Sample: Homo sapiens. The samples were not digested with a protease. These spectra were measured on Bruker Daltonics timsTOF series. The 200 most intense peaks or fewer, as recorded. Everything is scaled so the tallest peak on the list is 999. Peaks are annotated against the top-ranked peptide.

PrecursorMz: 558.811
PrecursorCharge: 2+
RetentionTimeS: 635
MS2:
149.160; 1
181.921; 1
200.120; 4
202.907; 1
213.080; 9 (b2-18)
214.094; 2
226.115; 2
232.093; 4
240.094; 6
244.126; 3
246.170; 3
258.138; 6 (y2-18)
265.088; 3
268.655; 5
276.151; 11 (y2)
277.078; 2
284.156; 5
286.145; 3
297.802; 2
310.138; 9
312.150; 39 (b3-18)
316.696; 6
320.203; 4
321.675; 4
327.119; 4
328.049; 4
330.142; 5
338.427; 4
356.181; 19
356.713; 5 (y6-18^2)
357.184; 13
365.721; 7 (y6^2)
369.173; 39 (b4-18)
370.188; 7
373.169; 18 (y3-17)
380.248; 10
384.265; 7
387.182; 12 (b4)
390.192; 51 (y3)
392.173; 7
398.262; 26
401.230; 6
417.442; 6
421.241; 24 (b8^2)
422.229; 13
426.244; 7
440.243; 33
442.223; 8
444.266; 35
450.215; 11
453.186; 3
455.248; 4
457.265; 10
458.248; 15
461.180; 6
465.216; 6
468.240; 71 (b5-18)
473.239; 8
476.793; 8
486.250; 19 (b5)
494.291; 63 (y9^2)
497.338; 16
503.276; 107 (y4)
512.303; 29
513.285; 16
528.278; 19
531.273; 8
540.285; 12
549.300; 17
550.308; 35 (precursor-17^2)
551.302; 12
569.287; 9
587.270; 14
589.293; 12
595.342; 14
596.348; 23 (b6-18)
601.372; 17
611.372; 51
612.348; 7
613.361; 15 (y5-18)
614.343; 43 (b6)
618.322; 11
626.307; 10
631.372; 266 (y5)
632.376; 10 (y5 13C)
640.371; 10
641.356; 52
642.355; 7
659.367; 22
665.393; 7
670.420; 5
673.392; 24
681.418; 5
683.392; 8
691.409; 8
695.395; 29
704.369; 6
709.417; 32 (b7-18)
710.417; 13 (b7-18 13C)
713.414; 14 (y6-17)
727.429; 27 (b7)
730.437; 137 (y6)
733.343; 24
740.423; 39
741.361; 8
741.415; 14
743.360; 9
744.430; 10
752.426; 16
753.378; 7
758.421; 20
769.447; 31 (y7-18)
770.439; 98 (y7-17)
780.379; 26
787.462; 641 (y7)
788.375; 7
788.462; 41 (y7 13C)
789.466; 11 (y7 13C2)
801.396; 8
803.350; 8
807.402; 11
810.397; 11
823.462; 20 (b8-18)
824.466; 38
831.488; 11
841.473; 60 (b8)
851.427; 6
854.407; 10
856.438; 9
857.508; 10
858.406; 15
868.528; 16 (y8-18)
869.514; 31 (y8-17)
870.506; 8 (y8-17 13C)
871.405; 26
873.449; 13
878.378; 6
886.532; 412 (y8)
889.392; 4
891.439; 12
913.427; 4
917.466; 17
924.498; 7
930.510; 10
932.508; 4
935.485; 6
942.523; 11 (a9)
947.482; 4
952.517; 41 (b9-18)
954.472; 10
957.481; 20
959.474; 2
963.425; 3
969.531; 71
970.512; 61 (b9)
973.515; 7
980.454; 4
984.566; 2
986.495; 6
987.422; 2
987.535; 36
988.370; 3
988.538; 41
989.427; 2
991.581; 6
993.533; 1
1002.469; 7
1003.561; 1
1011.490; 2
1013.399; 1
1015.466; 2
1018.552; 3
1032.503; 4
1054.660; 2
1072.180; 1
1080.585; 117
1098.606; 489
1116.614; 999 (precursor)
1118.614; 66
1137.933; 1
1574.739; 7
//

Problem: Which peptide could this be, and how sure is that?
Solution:
1. ETVGVKINEK: high, 99%